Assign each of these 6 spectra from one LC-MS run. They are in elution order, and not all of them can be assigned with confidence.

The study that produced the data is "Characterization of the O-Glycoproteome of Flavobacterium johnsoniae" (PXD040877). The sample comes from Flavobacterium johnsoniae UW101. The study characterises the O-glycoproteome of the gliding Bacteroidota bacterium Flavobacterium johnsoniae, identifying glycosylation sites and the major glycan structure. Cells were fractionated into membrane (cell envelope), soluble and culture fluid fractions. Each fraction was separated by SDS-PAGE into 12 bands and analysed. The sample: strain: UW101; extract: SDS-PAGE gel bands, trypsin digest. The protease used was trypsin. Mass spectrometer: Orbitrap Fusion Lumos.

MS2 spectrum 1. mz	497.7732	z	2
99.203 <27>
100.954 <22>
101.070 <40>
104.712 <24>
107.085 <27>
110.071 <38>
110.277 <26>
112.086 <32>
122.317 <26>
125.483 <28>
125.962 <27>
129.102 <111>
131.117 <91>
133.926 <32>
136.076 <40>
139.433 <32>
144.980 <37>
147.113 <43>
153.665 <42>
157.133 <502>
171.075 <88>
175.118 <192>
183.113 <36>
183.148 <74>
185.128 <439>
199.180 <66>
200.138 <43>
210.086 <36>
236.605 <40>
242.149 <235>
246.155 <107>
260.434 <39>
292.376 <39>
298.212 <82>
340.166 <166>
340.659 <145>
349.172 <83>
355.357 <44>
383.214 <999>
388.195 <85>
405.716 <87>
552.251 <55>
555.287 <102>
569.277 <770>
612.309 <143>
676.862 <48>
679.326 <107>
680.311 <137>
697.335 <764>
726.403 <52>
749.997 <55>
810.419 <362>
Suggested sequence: ALIQAN(deam)HAR
Chance of being right: 98%
Could also be: -
Error: -3.7 ppm
Bond coverage: 6 of 8
Measured neutral mass: 993.532 Da
Peak labels: y1 +R at 175.118, y2 +A at 246.155, y3 +H at 383.214, y5 +AN(deam) at 569.277, y6 +Q at 697.335, y6++ at 349.172, y7 +I at 810.419, y7++ at 405.716, b2 +AL at 185.128, b3 +I at 298.212, y5-NH3 at 552.251, y6-NH3 at 680.311, y6-NH3++ at 340.659, a2 at 157.133, internal-IQ at 242.149, imm. Q at 101.070, imm. H at 110.071, imm. R-NH3 at 112.086

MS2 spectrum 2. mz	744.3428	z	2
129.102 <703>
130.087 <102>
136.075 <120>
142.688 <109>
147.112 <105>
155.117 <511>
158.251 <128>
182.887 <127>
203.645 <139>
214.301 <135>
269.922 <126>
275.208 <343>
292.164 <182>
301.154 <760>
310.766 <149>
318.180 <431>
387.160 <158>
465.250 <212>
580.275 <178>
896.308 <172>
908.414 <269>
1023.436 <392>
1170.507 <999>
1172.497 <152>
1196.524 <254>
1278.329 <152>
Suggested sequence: (+26)-YKFDSAEC(cam)ADKK
Chance of being right: 35%
Could also be: -
Measured neutral mass: 1486.671 Da
Peak labels: y1 +K at 147.112, y2 +K at 275.208, y8 at 908.414, y9 +D at 1023.436, y10 +F at 1170.507, b2 +(+26)-YK at 318.180, b3 +F at 465.250, b4 +D at 580.275, y1-H2O at 129.102, y1-NH3 at 130.087, b2-NH3 at 301.154, imm. Y at 136.075

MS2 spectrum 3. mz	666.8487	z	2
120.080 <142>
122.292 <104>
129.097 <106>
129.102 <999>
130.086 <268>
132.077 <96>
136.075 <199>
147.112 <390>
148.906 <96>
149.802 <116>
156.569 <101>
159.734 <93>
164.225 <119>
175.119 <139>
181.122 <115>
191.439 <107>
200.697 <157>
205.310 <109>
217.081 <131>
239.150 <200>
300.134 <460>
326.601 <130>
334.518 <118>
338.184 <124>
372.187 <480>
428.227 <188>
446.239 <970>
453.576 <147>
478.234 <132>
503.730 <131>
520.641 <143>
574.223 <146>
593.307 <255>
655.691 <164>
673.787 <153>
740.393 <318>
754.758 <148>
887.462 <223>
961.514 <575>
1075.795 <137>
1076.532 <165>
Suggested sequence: KQDPSALFPW(ox)K
Chance of being right: 70%
Could also be: KQDPSALFP(ox)WK, probability 5%
The peaks do not settle the modification site.
Measured neutral mass: 1331.683 Da
Peak labels for the first candidate: y1 +K at 147.112, y3 +PW(ox) at 446.239, y4 +F at 593.307, y8 at 961.514, y9 +D at 1076.532, b3 +KQD at 372.187, b7 at 740.393, b8 +F at 887.462, y1-H2O at 129.102, y1-NH3 at 130.086, y3-H2O at 428.227, b2-H2O at 239.150, internal-PW(ox) at 300.134, imm. F at 120.080

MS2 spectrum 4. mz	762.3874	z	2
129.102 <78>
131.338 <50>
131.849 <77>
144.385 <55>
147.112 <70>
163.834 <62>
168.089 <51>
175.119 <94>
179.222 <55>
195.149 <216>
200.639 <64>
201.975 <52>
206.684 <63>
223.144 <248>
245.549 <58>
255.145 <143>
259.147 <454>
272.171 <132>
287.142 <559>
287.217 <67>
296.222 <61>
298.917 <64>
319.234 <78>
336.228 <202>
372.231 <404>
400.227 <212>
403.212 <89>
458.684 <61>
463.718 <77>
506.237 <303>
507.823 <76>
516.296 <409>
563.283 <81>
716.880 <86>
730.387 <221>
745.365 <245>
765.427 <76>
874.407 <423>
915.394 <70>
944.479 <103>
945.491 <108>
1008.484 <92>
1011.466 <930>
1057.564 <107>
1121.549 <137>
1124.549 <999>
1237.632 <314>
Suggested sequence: (+26)-M(ox)LILHENDLMPR
Chance of being right: 70%
Could also be: -
Measured neutral mass: 1522.760 Da
Peak labels: y1 +R at 175.119, y2 +P at 272.171, y3 +M at 403.212, y4 +L at 516.296, y6 +ND at 745.365, y7 +E at 874.407, y8 +H at 1011.466, y8++ at 506.237, y9 +L at 1124.549, y10 +I at 1237.632, b2 +(+26)-M(ox)L at 287.142, b3 +I at 400.227, b8 at 1008.484, y2-NH3 at 255.145, b2-CH4SO at 223.144, b3-CH4SO at 336.228, b8-CH4SO at 944.479, b9-CH4SO at 1057.564, a2 at 259.147, a3 at 372.231, parent-CH4SO++ at 730.387

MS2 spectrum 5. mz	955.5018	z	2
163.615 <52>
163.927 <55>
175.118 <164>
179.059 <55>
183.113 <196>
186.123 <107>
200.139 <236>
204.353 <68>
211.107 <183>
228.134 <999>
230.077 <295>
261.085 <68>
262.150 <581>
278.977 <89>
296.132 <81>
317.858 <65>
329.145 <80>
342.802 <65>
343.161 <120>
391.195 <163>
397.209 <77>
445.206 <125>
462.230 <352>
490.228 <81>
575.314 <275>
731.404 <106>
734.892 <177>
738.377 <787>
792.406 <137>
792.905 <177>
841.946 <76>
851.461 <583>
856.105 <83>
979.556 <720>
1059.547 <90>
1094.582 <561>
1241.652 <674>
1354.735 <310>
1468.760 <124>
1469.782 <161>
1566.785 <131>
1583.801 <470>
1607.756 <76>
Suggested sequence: LNVN(deam)NLFDKIYIAESR
Chance of being right: 95%
Could also be: -
Error: -2.9 ppm
Bond coverage: 14 of 15
Measured neutral mass: 1908.989 Da
Peak labels: y1 +R at 175.118, y2 +S at 262.150, y3 +E at 391.195, y4 +A at 462.230, y5 +I at 575.314, y6 +Y at 738.377, y7 +I at 851.461, y8 +K at 979.556, y9 +D at 1094.582, y10 +F at 1241.652, y11 +L at 1354.735, y12++ +N at 734.892, y13 +N(deam) at 1583.801, y13++ at 792.406, y14++ +V at 841.946, b2 +LN at 228.134, b9 at 1059.547, y4-NH3 at 445.206, y13-NH3 at 1566.785, b2-NH3 at 211.107, a2 at 200.139, internal-N(deam)N at 230.077, internal-NVN(deam) at 329.145, internal-N(deam)NL at 343.161, internal-N(deam)NLF at 490.228, y13++ iso1 at 792.905

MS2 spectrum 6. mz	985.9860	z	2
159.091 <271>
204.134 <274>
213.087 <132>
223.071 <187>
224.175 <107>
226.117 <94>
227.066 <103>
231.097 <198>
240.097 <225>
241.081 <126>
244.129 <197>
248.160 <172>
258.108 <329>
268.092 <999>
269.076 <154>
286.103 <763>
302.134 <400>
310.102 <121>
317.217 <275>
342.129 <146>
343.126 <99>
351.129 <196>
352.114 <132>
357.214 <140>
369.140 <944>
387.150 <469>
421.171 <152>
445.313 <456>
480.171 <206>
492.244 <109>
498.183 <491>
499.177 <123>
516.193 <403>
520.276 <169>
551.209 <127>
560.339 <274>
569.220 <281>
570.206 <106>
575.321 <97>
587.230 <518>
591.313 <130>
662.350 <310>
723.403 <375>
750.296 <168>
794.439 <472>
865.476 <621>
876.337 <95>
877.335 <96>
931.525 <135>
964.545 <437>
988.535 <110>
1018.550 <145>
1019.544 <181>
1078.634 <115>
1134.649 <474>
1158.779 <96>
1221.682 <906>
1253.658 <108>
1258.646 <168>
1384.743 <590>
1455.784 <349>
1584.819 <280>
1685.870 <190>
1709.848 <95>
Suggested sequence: (ac)-NETEAYSGLVAAYDKLGK
Chance of being right: 80%
Could also be: -
Measured neutral mass: 1969.957 Da
Peak labels: y2 +GK at 204.134, y3 +L at 317.217, y4 +K at 445.313, y5 +D at 560.339, y6 +Y at 723.403, y7 +A at 794.439, y8 +A at 865.476, y9 +V at 964.545, y11 +GL at 1134.649, y12 +S at 1221.682, y13 +Y at 1384.743, y14 +A at 1455.784, y15 +E at 1584.819, y16 +T at 1685.870, b2 +(ac)-NE at 286.103, b3 +T at 387.150, b4 +E at 516.193, b5 +A at 587.230, b6 +Y at 750.296, b2-H2O at 268.092, b2-NH3 at 269.076, b3-H2O at 369.140, b4-H2O at 498.183, b5-H2O at 569.220, b5-NH3 at 570.206, b8-H2O at 876.337, a2 at 258.108, internal-ET-H2O at 213.087, internal-ET at 231.097, internal-DK at 244.129, internal-TEA at 302.134, internal-DKL at 357.214, internal-AAYD at 421.171, internal-YDKL at 520.276, b8-H2O iso1 at 877.335